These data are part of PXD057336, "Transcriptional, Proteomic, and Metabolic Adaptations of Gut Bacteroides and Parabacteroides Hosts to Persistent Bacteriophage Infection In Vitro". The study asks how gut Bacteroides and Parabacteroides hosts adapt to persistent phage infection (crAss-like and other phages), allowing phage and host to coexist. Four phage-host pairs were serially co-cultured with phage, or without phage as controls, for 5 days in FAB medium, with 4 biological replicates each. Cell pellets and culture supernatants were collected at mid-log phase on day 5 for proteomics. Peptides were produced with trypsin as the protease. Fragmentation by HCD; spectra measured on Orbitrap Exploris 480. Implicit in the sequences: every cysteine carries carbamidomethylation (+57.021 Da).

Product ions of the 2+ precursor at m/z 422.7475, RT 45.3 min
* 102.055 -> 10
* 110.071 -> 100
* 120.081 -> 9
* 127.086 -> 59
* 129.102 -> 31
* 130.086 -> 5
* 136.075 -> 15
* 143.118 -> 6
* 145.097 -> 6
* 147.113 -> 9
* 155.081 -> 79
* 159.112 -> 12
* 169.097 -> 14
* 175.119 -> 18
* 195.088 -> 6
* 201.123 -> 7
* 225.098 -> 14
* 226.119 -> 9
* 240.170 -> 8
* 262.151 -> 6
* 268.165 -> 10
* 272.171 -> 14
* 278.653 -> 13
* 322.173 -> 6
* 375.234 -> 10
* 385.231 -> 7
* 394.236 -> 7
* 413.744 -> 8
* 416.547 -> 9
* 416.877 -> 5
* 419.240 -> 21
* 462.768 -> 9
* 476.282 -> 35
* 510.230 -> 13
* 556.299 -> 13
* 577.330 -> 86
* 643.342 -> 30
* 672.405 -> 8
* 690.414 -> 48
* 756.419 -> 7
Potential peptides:
- GPLTTISR	0.99
Mods: none
Theoretical neutral mass: 843.4814 Da
Mass error: -1.1 ppm
Observed mass: 843.480 Da
Residues whose order the peaks leave open: none
Labelled peaks:
127.086	a2
155.081	b2
175.119	y1
201.123	internal-IS
240.170	a3
262.151	y2
268.165	b3
375.234	y3
385.231	y7-H2O++
394.236	y7++
413.744	prec-H2O++
476.282	y4
577.330	y5
672.405	y6-H2O
690.414	y6
Looks chimeric with: HSVGELSHFPR, charge 3, m/z 422.55; its peaks: b2 225.098, y2 272.171, y3 419.240, b5 510.230, y4 556.299, y6 756.419